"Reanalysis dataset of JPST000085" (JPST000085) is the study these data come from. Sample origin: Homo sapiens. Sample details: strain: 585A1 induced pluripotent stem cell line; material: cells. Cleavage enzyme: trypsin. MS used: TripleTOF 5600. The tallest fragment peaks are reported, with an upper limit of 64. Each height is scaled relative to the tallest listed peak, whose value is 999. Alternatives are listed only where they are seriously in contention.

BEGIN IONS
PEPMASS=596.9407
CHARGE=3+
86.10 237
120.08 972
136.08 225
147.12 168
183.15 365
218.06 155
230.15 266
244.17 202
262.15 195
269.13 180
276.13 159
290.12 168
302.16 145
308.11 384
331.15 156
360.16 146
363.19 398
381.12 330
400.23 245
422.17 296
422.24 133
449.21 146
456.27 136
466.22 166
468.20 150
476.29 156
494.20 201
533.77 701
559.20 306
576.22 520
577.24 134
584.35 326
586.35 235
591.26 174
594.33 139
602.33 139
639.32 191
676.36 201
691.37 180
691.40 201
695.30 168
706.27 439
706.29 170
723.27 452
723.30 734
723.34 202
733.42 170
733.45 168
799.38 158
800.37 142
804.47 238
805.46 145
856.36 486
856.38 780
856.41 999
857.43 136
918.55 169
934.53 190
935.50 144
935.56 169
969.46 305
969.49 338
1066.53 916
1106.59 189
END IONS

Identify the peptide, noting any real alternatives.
{"FC(cam)NPGFPIGC(cam)YITDK": "very high, 99%"}

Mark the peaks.
86.10 [immonium L/I], 120.08 [immonium F], 147.12 [y1], 308.11 [b2], 381.12 [internal-GC(cam)Y], 533.77 [y9++], 559.20 [b5-NH3], 576.22 [b5], 591.26 [precursor-NH3+++], 639.32 [y5], 695.30 [a6], 706.27 [b6-NH3], 723.30 [b6], 856.38 [y7], 969.46 [y8], 1066.53 [y9]

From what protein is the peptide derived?
Transmembrane 9 superfamily member 2 (TM9SF2, Q99805), residues 173 to 187.

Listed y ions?
y1, y5, y7, y8 and y9.

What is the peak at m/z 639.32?
m/z 639.32 is identified as y5, representing the last 5 residues (YITDK), charge 1+.

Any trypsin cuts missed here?
It has none.